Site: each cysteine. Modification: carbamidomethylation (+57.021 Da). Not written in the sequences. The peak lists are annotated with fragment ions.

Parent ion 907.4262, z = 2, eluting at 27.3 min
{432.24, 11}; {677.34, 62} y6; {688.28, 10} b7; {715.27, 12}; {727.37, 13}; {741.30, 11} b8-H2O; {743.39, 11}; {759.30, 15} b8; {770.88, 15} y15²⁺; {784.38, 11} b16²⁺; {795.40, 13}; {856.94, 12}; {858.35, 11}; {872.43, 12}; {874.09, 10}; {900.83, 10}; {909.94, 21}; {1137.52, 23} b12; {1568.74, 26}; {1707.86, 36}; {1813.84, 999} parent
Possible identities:
- ADSGLDEAIGAHPPVHPM: 90%
Molecular formula: C78H120N22O26S | Bond coverage: 5 of 17 | Protein: DUF3074 domain-containing protein (PDIGIT_LOCUS14760, A0A9W4UV88) | Location: 15-32 | Organism: Periconia digitata | Precursor neutral mass: 1812.838 Da | Specificity: one end was not made by the enzyme

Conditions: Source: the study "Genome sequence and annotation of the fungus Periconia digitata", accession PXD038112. The origin of the sample is Periconia digitata. Conditions of this sample: strain: Y3 (CNCM I-4278); material: mycelium. Protease: trypsin. The measurements were made on timsTOF Pro.